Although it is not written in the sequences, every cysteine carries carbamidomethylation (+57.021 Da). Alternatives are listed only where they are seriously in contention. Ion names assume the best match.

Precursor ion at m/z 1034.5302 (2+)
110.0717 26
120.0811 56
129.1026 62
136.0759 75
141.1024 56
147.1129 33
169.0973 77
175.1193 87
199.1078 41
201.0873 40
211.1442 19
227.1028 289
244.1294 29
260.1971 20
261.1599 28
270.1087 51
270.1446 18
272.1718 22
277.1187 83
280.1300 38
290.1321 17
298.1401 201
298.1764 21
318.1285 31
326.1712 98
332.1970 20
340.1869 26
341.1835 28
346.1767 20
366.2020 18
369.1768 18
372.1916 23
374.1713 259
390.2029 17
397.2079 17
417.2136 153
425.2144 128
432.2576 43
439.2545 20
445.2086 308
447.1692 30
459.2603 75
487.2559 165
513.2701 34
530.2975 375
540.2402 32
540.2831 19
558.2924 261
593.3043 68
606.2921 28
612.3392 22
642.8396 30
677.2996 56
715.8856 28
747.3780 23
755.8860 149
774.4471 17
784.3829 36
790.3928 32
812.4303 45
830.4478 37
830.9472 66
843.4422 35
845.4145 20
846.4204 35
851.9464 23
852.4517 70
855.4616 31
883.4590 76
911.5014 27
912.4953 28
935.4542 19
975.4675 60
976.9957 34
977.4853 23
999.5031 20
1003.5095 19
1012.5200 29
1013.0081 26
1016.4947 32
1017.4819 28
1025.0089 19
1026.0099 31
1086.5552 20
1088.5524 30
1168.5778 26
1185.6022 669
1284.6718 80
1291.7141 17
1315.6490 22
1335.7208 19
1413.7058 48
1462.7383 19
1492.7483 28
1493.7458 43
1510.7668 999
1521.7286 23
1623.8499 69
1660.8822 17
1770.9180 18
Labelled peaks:
immonium H: 110.0717
immonium F: 120.0811
immonium Y: 136.0759
a2: 141.1024
b2: 169.0973
y1: 175.1193
internal PE-CO: 199.1078
internal LP: 211.1442
internal PE: 227.1028
internal FL: 261.1599
a3: 270.1446
internal EF: 277.1187
b3-H2O: 280.1300
b3: 298.1401
internal PEV: 326.1712
internal LPE: 340.1869
internal EFL-H2O: 372.1916
internal PEF: 374.1713
internal EFL: 390.2029
a4: 417.2136
y3: 425.2144
internal LPEV: 439.2545
b4: 445.2086
internal PEFL: 487.2559
a5: 530.2975
y4: 540.2402
b5-H2O: 540.2831
b5: 558.2924
y10 2+: 593.3043
y11 2+: 642.8396
y5: 677.2996
y13-NH3 2+: 747.3780
y13 2+: 755.8860
b7: 784.3829
y14 2+: 812.4303
a8: 855.4616
b8: 883.4590
y8: 975.4675
prec-NH3 2+: 1026.0099
y9: 1088.5524
y10-NH3: 1168.5778
y10: 1185.6022
y11: 1284.6718
y12: 1413.7058
y13-H2O: 1492.7483
y13-NH3: 1493.7458
y13: 1510.7668
y14: 1623.8499
y15: 1770.9180
Candidates, best first:
1. APEFLPEVPLGQLHDSYR - almost certain, 99%
Elemental formula: C95H142N24O28
Calculated monoisotopic mass: 2067.0425 Da
Share of listed intensity explained: 79%
Residues whose order the peaks leave open: A1-P2, G11-L13, S16-Y17

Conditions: Sample: Homo sapiens. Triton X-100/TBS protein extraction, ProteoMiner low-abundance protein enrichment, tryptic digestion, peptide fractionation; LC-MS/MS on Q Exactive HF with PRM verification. Protein digestion was performed with trypsin. Ions fragmented via HCD.